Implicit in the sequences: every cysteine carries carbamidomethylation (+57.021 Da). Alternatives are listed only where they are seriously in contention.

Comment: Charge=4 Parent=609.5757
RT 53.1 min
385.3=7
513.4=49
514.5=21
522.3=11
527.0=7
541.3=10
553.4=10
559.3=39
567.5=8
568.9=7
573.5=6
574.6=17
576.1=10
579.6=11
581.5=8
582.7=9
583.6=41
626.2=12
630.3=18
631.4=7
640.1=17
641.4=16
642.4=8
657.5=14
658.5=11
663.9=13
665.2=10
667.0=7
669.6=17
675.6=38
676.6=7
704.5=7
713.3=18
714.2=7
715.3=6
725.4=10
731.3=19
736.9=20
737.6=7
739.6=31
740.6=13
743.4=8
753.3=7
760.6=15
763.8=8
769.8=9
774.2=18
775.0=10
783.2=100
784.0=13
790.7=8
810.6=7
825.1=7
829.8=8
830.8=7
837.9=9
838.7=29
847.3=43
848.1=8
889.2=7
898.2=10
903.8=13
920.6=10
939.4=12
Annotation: 385.3 y6^2, 513.4 y4, 514.5 y4 13C, 541.3 b5-18, 559.3 b5, 579.6 b11^2, 583.6 y10^2, 630.3 b6, 631.4 b6 13C, 640.1 y11^2, 641.4 y5, 642.4 y5 13C, 675.6 y12^2, 704.5 b13^2, 725.4 b7-18, 739.6 y13^2, 743.4 b7, 783.2 y14^2, 790.7 b15^2, 847.3 y15^2, 898.2 b17^2, 903.8 y16^2
Possible identities:
1) (fo)-KAAMEALQSQALHATSQQPLRK (confidence 0.55)
2) K(fo)AAMEALQSQALHATSQQPLRK (confidence 0.20)
3) anything else (confidence 0.25)

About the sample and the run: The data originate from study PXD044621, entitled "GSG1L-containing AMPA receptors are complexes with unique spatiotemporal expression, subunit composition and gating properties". The specimen is from Rattus norvegicus. Affinity purification from solubilized rat brain membranes; SDS-PAGE, silver stain, lanes cut in two, in-gel trypsin digestion; nano-LC C18 reversed phase, Orbitrap Elite, positive ESI, CID top-10 data-dependent acquisition. Sample conditions: material: brain membranes; extract: affinity purified protein complexes, in-gel tryptic digest. The peptides come from proteins digested with trypsin. The mass spectrometer was LTQ Orbitrap Elite. Fragment m/z values are accurate only to about 0.5.